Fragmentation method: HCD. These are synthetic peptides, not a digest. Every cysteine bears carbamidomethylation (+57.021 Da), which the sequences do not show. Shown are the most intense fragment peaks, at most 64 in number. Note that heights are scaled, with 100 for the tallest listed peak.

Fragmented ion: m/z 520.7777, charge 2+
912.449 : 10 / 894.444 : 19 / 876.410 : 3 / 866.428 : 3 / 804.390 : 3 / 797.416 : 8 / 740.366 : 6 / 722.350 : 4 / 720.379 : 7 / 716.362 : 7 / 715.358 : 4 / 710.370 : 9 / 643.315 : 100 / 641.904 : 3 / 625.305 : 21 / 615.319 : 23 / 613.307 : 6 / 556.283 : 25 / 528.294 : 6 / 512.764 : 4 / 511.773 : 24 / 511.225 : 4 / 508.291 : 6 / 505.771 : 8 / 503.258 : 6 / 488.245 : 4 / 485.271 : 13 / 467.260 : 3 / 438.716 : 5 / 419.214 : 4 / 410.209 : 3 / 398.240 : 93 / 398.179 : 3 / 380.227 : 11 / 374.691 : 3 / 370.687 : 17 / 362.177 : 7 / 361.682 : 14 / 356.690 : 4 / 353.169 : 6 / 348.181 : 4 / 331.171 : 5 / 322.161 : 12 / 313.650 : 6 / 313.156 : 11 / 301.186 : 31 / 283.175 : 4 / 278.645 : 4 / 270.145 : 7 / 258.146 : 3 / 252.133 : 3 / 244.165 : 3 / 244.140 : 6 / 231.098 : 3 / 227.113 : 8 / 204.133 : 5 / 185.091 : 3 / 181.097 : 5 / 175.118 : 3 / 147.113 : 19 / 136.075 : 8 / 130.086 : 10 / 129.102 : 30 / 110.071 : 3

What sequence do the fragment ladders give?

The precursor at m/z 520.7777 with charge 2+ has a neutral mass of 1039.541 Da.

From a start of water plus a proton (19.018), the y ions read from the C-terminal end:
y1 147.113: +128.095 = K
y2 204.133: +57.020 = G
y3 301.186: +97.053 = P
y4 398.240: +97.054 = P
y5 485.271: +87.031 = S
y? 797.416: +312.145 = an unread stretch
Between the last y ion and the whole peptide (MH+): 243.13 = a gap, perhaps D + K, or R + S

b fragments, read from the N-terminus, starting with one proton (1.007):
b2 244.140: +243.133 = a gap, perhaps D + K, or R + S
b3 331.171: +87.031 = S
b5 556.283: +225.112 = a gap, perhaps P + Q
b6 643.315: +87.032 = S
b7 740.366: +97.051 = P
b9 894.444: +154.078 = a gap, perhaps G + P
How far from the last b ion to MH+ minus water? 128.09 = K

Together the steps give {243.133}S{225.112}SPPGK, with each open stretch written as its mass.

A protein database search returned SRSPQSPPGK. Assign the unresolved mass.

SR accounts for the 243.133 gap (calc. 243.133).
PQ accounts for the 225.112 gap (calc. 225.111).
The whole peptide comes to 1039.541 Da, against 1039.541 measured.

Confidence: near certain
Assignments: [(129.102, "y1-H2O"), (130.086, "y1-NH3"), (147.113, "y1"), (185.091, "int SP"), (204.133, "y2"), (227.113, "b2-NH3"), (244.140, "b2"), (252.133, "int PPG"), (278.645, "b5++"), (283.175, "y3-H2O"), (301.186, "y3"), (313.650, "b6-NH3++"), (322.161, "b6++"), (331.171, "b3"), (361.682, "b7-H2O++"), (362.177, "b7-NH3++"), (370.687, "b7++"), (380.227, "y4-H2O"), (398.240, "y4"), (410.209, "b4-H2O"), (419.214, "b8++"), (438.716, "b9-H2O++"), (467.260, "y5-H2O"), (485.271, "y5"), (511.773, "precursor-H2O++"), (556.283, "b5"), (615.319, "a6"), (625.305, "b6-H2O"), (643.315, "b6"), (722.350, "b7-H2O"), (740.366, "b7"), (797.416, "y8"), (894.444, "b9")]